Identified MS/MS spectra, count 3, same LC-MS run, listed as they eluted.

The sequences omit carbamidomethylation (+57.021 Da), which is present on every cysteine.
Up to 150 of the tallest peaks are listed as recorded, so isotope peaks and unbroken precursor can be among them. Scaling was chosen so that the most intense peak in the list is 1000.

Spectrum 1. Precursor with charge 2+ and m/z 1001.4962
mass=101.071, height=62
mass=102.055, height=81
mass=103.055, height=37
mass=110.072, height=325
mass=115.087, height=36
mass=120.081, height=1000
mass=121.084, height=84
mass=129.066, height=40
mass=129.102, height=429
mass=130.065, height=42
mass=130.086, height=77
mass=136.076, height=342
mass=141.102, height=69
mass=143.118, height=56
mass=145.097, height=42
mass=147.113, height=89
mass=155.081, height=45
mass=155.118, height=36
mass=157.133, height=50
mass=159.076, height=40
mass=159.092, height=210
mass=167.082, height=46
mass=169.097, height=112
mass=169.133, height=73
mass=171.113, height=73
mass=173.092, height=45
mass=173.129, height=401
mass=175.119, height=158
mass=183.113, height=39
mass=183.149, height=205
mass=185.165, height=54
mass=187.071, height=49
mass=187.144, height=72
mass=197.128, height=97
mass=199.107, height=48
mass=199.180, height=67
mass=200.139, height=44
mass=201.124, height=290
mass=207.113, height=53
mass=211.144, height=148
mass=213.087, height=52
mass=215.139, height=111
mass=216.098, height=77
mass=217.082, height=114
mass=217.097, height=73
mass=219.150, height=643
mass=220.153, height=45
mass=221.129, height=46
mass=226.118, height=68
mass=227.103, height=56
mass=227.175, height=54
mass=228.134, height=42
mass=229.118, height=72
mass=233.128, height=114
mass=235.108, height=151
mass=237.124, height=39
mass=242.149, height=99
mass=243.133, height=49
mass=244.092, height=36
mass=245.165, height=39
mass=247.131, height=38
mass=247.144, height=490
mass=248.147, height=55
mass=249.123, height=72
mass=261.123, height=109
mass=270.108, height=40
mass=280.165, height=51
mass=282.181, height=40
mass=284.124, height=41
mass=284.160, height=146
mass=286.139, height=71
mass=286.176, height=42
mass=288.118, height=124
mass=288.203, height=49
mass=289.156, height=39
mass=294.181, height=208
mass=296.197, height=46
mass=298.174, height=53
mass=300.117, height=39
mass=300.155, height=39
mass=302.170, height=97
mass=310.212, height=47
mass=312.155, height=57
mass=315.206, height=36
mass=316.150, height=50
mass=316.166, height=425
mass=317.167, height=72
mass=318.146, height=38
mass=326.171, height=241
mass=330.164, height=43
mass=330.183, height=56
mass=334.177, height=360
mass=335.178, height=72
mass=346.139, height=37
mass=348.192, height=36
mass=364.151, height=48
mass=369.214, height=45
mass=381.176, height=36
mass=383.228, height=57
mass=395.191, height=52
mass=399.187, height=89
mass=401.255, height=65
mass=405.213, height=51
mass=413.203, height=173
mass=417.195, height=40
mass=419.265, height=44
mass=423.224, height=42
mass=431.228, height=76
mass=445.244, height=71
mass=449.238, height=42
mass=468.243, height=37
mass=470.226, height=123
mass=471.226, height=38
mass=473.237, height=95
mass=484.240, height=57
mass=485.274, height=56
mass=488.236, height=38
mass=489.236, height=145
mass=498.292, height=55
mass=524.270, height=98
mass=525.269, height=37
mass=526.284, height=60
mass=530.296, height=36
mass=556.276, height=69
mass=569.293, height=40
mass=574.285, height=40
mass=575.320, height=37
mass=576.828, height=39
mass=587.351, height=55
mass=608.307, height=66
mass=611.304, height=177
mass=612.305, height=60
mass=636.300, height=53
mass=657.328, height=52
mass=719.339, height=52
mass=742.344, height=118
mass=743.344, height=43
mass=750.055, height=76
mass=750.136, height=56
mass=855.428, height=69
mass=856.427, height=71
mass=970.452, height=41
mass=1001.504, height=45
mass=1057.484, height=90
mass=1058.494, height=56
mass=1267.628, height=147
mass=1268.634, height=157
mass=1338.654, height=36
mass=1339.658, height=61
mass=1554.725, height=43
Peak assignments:
147.11,y1 +K
294.18,y2 +F
423.22,y3 +E
524.27,y4 +T
611.30,y5 +S
742.34,y6 +M
855.43,y7 +L
970.45,y8 +D
1057.48,y9 +S
1267.63,y11 +PL
1338.65,y12 +A
1554.73,y14 +TD
247.14,b2 +VF
334.18,b3 +S
129.10,y1-H2O
130.09,y1-NH3
405.21,y3-H2O
316.17,b3-H2O
530.30,b5-H2O
219.15,a2
270.11,internal-TDA-H2O
280.17,internal-PLS-H2O
282.18,internal-APL
284.12,internal-DAP
284.16,internal-SLT-H2O
288.12,internal-TDA
298.17,internal-PLS
302.17,internal-SLT
312.16,internal-LTD-H2O
316.15,internal-LSD
330.16,internal-LTD
330.18,internal-FSL-H2O
348.19,internal-FSL
369.21,internal-APLS
413.20,internal-PLSD
417.20,internal-SLTD
449.24,internal-FSLT
526.28,internal-PLSDL
657.33,internal-PLSDLM
102.06,immonium E
120.08,immonium F
121.08,immonium F iso1
220.15,a2 iso1
248.15,b2 iso1
317.17,b3-H2O iso1
335.18,b3 iso1
525.27,y4 iso1
612.31,y5 iso1
743.34,y6 iso1
856.43,y7 iso1
1058.49,y9 iso1
1268.63,y11 iso1
1339.66,y12 iso1
Peptide candidates:
- VFSLTDAPLSDLMSTEFK at M+1: 99%
Elemental formula: C90H141N19O30S
Theoretical neutral mass: 1999.9812 Da
Bonds covered: 14 of 17

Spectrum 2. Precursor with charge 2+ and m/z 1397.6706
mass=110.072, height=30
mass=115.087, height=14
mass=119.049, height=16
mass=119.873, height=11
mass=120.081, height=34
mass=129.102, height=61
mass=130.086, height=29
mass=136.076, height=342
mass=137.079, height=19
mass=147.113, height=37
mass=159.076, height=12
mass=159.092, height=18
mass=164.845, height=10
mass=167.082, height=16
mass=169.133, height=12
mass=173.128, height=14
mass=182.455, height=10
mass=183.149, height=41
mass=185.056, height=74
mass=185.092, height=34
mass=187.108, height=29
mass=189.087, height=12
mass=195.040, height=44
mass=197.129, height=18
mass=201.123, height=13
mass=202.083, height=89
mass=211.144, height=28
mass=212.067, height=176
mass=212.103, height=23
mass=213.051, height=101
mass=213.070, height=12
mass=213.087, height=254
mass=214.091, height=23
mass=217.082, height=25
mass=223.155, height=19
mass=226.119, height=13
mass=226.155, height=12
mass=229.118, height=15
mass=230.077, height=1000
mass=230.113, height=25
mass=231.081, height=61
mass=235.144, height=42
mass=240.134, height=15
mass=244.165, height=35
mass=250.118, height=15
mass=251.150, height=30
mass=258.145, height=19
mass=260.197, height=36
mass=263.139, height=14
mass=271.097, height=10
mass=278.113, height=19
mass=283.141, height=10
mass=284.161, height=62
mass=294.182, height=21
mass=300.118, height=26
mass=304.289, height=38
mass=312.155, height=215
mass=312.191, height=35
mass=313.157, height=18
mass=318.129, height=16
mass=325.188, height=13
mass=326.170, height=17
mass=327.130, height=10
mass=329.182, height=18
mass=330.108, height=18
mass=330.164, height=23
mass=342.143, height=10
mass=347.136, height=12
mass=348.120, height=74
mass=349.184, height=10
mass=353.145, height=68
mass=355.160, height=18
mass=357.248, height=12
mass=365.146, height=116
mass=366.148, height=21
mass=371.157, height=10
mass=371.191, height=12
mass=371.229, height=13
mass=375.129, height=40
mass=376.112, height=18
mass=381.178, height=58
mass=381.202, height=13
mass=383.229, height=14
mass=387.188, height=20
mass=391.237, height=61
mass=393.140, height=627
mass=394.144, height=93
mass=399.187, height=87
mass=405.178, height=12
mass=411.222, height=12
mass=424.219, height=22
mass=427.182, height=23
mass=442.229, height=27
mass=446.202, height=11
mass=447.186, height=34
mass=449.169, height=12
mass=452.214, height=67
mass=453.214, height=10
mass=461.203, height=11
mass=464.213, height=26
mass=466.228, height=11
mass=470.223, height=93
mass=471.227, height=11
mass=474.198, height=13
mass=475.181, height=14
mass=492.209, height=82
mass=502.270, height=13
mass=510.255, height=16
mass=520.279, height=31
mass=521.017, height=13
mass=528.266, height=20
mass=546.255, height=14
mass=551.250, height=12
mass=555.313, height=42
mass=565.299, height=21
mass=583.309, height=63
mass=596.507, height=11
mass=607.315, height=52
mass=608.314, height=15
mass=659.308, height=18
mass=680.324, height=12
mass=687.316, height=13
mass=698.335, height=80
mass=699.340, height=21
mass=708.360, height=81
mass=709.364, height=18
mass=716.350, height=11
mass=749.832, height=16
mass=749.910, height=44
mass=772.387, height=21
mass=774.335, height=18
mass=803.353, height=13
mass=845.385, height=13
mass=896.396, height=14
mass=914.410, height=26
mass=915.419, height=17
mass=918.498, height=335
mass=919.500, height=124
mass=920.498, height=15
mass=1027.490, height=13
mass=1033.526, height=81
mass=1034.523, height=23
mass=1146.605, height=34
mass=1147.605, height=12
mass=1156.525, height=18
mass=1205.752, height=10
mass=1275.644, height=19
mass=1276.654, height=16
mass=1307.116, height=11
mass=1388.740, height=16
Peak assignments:
147.11,y1 +K
260.20,y2 +L
391.24,y3 +M
520.28,y4 +E
607.32,y5 +S
708.36,y6 +T
918.50,y8 +PI
1033.53,y9 +D
1146.61,y10 +I
1275.64,y11 +E
1388.74,y12 +L
230.08,b2 +DN
393.14,b3 +Y
492.21,b4 +V
803.35,b7 +PDV
129.10,y1-H2O
130.09,y1-NH3
502.27,y4-H2O
212.07,b2-H2O
213.05,b2-NH3
375.13,b3-H2O
376.11,b3-NH3
474.20,b4-H2O
475.18,b4-NH3
202.08,a2
365.15,a3
464.21,a4
159.08,internal-SA
169.13,internal-VP-CO
183.15,internal-PI-CO
185.09,internal-PD-CO
187.11,internal-VS
189.09,internal-TS
197.13,internal-VP
201.12,internal-LD-CO
211.14,internal-PI
213.09,internal-PD
217.08,internal-DT
229.12,internal-LD
235.14,internal-YV-CO
240.13,internal-VSA-H2O
250.12,internal-NY-CO
258.15,internal-VSA
263.14,internal-YV
278.11,internal-NY
294.18,internal-PIT-H2O
300.12,internal-TSE-H2O
312.16,internal-VPD
312.19,internal-PIT
318.13,internal-TSE
326.17,internal-IDP
330.16,internal-LDT
348.12,internal-SEM
371.23,internal-VSAL
387.19,internal-SALD
399.19,internal-PDVS
411.22,internal-VPDV
449.17,internal-TSEM
470.22,internal-PDVSA
528.27,internal-PITSE
583.31,internal-PDVSAL
659.31,internal-PITSEM
136.08,immonium Y
137.08,immonium Y iso1
213.07,b2-H2O iso1
214.09,internal-PD iso1
231.08,b2 iso1
313.16,internal-VPD iso1
366.15,a3 iso1
394.14,b3 iso1
471.23,internal-PDVSA iso1
608.31,y5 iso1
709.36,y6 iso1
919.50,y8 iso1
920.50,y8 iso2
1034.52,y9 iso1
1147.61,y10 iso1
1276.65,y11 iso1
Peptide candidates:
- DNYVPDVSALDTDLEIDPITSEMLK at M+1: 99%
Elemental formula: C121H193N27O46S
Theoretical neutral mass: 2792.3314 Da
Bonds covered: 15 of 24

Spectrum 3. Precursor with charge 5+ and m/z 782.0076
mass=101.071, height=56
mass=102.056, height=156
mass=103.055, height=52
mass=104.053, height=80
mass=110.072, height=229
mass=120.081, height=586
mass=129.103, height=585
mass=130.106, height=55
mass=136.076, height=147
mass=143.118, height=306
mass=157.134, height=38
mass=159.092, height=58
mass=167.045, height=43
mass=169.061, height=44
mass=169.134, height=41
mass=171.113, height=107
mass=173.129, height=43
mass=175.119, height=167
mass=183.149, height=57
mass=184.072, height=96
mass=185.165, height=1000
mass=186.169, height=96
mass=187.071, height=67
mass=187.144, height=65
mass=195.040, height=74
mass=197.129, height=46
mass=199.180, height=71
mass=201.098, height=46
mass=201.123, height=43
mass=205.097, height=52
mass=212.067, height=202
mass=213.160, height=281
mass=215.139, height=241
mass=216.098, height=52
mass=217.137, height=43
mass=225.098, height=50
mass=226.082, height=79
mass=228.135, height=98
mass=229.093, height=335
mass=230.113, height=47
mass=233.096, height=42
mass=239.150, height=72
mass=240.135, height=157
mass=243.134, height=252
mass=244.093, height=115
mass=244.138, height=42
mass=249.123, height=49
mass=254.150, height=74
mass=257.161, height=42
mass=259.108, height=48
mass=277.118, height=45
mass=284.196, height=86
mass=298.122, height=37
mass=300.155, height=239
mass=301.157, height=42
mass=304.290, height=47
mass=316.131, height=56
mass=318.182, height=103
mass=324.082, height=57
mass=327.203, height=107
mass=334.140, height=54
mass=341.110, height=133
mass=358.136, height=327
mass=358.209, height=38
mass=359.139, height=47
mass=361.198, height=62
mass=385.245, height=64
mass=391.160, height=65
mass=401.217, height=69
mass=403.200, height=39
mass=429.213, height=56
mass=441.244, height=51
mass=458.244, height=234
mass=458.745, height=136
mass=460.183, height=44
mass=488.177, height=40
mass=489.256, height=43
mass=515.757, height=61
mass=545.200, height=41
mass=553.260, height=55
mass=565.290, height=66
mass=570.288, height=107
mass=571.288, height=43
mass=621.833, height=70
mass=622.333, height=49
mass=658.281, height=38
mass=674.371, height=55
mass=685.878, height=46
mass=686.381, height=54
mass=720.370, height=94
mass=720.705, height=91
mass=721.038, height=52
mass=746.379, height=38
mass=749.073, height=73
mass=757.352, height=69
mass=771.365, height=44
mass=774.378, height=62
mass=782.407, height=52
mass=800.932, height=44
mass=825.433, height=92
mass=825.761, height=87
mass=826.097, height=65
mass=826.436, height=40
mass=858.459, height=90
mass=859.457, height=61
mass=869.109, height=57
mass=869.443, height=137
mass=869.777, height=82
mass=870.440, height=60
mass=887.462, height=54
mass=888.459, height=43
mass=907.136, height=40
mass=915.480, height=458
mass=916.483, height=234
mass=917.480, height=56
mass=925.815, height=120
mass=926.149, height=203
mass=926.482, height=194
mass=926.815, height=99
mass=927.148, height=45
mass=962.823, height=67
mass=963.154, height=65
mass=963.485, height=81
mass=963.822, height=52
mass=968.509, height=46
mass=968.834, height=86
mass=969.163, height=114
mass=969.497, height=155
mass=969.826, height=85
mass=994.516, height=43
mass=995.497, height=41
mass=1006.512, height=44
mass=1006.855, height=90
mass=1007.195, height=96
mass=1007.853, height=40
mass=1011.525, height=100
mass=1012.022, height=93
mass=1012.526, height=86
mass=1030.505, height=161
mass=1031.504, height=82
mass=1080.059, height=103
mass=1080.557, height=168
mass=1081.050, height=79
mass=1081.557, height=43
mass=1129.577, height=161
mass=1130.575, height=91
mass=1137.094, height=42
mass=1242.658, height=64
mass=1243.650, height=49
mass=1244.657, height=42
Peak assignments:
175.12,y1 +R
361.20,y2 +W
489.26,y3 +Q
674.37,y5 +GK
858.46,y7 +PS
915.48,y8 +G
458.24,y8++
1030.51,y9 +D
515.76,y9++
565.29,y10++ +V
1242.66,y11 +I
621.83,y11++
685.88,y12++ +K
1011.53,y18++
1080.06,y19++ +H
720.37,y19+++
825.43,y22+++ +TTI
869.11,y23+++ +M
213.16,b2 +VI
327.20,b3 +N
441.24,b4 +N
570.29,b5 +E
774.38,b7 +FG
887.46,b8 +I
925.82,b25+++
553.26,b5-NH3
757.35,b7-NH3
869.44,b8-H2O
185.17,a2
746.38,a7
143.12,internal-GI-CO
169.06,internal-EG-H2O
171.11,internal-GI
187.07,internal-EG
187.14,internal-TI-CO
197.13,internal-TI-H2O
201.10,internal-NN-CO
205.10,internal-FG
215.14,internal-TI
216.10,internal-NE-CO
225.10,internal-HS
226.08,internal-NE-H2O
228.14,internal-IN
229.09,internal-NN
230.11,internal-TQ
233.10,internal-MT
243.13,internal-LE
244.09,internal-NE
249.12,internal-EF-CO
257.16,internal-QK
259.11,internal-EF-H2O
277.12,internal-EF
284.20,internal-GIL
300.16,internal-LEG
316.13,internal-EFG-H2O
318.18,internal-FGI
334.14,internal-EFG
358.14,internal-NNE
358.21,internal-TQK
391.16,internal-NEF
401.22,internal-SGKQ
403.20,internal-GLMT
101.07,immonium Q
102.06,immonium E
104.05,immonium M
110.07,immonium H
120.08,immonium F
136.08,immonium Y
159.09,immonium W
186.17,a2 iso1
244.14,internal-LE iso1
301.16,internal-LEG iso1
359.14,internal-NNE iso1
458.75,y8++ iso1
571.29,b5 iso1
622.33,y11++ iso1
686.38,y12++ iso1
720.71,y19+++ iso1
721.04,y19+++ iso2
825.76,y22+++ iso1
826.10,y22+++ iso2
826.44,y22+++ iso3
859.46,y7 iso1
870.44,b8-H2O iso1
888.46,b8 iso1
916.48,y8 iso1
917.48,y8 iso2
926.15,b25+++ iso1
926.48,b25+++ iso2
926.82,b25+++ iso3
1012.02,y18++ iso1
1012.53,y18++ iso2
1031.50,y9 iso1
1080.56,y19++ iso1
1081.05,y19++ iso2
1081.56,y19++ iso3
Peptide candidates:
- VINNEFGILEGLMTTIHSYTATQKIVDGPSGKQWR at M+2: 98%
Elemental formula: C174H275N47O53S
Theoretical neutral mass: 3902.9989 Da
Bonds covered: 20 of 34

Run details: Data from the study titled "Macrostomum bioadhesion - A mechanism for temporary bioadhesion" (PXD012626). The biological material was derived from Macrostomum lignano. The sample: strain: DV1. Peptides were produced with trypsin as the protease. The mass spectrometer used was Q Exactive, with HCD as the fragmentation method.